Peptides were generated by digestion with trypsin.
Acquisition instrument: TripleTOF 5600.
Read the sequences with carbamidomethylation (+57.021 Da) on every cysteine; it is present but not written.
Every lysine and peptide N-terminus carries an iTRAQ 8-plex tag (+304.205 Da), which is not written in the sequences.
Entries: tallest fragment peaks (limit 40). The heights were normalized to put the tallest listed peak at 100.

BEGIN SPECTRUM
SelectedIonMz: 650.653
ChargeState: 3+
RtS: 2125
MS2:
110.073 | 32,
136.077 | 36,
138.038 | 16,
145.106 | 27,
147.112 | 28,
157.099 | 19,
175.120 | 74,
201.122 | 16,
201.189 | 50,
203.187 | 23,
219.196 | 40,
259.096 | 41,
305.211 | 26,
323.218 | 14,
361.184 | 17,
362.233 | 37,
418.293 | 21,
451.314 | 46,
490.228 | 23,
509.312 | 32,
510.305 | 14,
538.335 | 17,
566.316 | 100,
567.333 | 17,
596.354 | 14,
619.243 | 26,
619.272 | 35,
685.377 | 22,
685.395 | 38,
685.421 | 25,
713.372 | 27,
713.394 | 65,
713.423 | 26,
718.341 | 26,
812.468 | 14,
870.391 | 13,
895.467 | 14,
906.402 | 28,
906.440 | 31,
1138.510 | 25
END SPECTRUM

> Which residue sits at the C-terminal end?
Arginine, written R.

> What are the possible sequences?
  GFGFVTMSTVEEADR (almost certain, 99%)

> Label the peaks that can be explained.
b3 at 566.316 | y1 at 175.120 | b4 at 713.394 | b1 at 362.233 | y5 at 619.272 | b2 at 509.312 | y6 at 718.341 | y10 at 1138.510 | y4 at 490.228 | y3 at 361.184 | a3 at 538.335 | internal-VT at 201.122 | b5 at 812.468

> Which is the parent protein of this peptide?
RRM domain-containing protein (Ahy_B01g054087, A0A445AT93), residues 179 to 193.

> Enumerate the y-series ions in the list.
y1, y3, y4, y5, y6 and y10.

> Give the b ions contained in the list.
b1, b2, b3, b4 and b5.